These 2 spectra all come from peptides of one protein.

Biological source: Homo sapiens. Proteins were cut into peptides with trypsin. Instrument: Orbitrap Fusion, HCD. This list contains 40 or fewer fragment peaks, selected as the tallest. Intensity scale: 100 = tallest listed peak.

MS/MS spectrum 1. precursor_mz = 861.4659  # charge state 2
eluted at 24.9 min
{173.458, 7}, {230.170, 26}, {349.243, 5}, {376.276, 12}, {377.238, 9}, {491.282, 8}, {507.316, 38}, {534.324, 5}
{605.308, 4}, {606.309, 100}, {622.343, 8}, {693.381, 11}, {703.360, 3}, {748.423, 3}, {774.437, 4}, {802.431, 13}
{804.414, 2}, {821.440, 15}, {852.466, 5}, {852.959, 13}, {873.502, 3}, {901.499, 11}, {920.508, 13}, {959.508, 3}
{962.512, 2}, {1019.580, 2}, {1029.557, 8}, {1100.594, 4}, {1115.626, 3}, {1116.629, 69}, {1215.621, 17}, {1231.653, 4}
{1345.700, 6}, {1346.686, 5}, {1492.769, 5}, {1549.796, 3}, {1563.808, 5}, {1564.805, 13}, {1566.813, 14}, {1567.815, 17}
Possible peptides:
1) [TMT6plex]-FNDPVVQADMK[TMT6plex] (almost certain, 99%)
Assignments: 606.309 (b3), 1116.629 (y8), 507.316 (y2), 230.170 (intact tag), 1215.621 (b9), 821.440 (y5), 852.959 (p-NH3++), 802.431 (b5), 920.508 (y6), 376.276 (y1), 693.381 (y4), 901.499 (b6), 377.238 (b1), 622.343 (y3), 491.282 (b2), 1029.557 (b7), 1345.700 (y10), 349.243 (a1), 852.466 (p-H2O++), 1100.594 (b8), 774.437 (a5), 1231.653 (y9), 703.360 (b4), 873.502 (a6), 1019.580 (y7), 804.414 (y5-NH3)

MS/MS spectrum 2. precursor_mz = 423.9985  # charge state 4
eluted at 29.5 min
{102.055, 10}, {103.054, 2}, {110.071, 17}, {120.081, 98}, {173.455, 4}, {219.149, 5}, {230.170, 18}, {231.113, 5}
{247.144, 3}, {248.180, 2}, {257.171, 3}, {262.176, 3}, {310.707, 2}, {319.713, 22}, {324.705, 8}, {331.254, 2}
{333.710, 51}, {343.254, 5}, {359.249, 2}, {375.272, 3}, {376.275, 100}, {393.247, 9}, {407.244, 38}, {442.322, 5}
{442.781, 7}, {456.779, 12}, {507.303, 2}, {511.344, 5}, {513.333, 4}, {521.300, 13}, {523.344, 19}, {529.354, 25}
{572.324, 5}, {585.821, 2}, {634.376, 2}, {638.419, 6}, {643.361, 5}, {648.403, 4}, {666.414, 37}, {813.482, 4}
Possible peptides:
1) [TMT6plex]-LVSHFVEEFK[TMT6plex] (almost certain, 99%)
Assignments: 376.275 (y1), 120.081 (immonium F), 333.710 (b4++), 407.244 (b5++), 666.414 (b4), 529.354 (b3), 523.344 (y2), 230.170 (intact tag), 110.071 (immonium H), 521.300 (b7++), 456.779 (b6++), 102.055 (immonium E), 324.705 (b4-H2O++), 638.419 (a4), 511.344 (b3-H2O), 442.322 (b2), 219.149 (internal FV-CO), 343.254 (b1), 813.482 (b5), 648.403 (b4-H2O), 262.176 (y2++), 247.144 (internal FV), 634.376 (y3-H2O), 585.821 (b8++), 359.249 (y1-NH3)

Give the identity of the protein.
Heat shock 70 kDa protein 1-like (HSPA1L, P34931).

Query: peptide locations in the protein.
FNDPVVQADMK (80-90), LVSHFVEEFK (239-248).

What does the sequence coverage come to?
21 out of 641 residues (3%).